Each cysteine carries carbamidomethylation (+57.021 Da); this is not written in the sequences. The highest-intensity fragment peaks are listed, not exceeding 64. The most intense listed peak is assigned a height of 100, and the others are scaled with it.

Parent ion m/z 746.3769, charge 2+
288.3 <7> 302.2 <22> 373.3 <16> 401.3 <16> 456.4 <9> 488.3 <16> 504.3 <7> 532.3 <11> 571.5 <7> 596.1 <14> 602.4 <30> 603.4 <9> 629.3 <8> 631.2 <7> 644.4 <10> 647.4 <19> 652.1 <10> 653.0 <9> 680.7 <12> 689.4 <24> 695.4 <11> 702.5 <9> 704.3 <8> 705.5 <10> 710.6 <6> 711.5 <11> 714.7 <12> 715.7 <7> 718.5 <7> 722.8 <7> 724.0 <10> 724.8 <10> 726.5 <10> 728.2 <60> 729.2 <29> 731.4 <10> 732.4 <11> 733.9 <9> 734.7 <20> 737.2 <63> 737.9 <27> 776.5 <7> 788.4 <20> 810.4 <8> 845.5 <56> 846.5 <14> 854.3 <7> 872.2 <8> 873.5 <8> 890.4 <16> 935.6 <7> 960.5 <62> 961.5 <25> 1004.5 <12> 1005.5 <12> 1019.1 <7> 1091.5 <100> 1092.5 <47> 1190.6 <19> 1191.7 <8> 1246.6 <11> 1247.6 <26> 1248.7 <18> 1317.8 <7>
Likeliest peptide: MGLVMDGWNSLIR [0.99]
Molecular formula: C65H106N18O18S2; Calculated mass: 1490.7374 Da; Precursor error: +1.2 ppm; Intensity explained: 53%; Bonds covered: 8 of 12; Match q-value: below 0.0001
Fragment matches:
| m/z | ion |
|---|---|
| 288.3 | y2 |
| 302.2 | b3 |
| 373.3 | a4 |
| 401.3 | y3 or b4 |
| 488.3 | y4 |
| 504.3 | a5 |
| 532.3 | b5 |
| 596.1 | y10++ |
| 602.4 | y5 |
| 603.4 | y5 M+1 |
| 629.3 | b6-H2O |
| 647.4 | b6 |
| 704.3 | b7 |
| 737.2 | p-H2O++ |
| 788.4 | y6 |
| 845.5 | y7 |
| 846.5 | y7 M+1 |
| 890.4 | b8 |
| 960.5 | y8 |
| 961.5 | y8 M+1 |
| 1004.5 | b9 |
| 1091.5 | y9 or b10 |
| 1190.6 | y10 |
| 1191.7 | y10 M+1 |
| 1317.8 | b12 |

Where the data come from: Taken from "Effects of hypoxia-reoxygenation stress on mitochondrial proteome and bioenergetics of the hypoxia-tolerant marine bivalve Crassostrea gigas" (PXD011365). Material from Magallana gigas was analysed. The sample: material: gill mitochondria; extract: phosphoprotein-enriched mitochondrial proteins. Digestion enzyme: trypsin. Fragment tolerance: 0.5 m/z.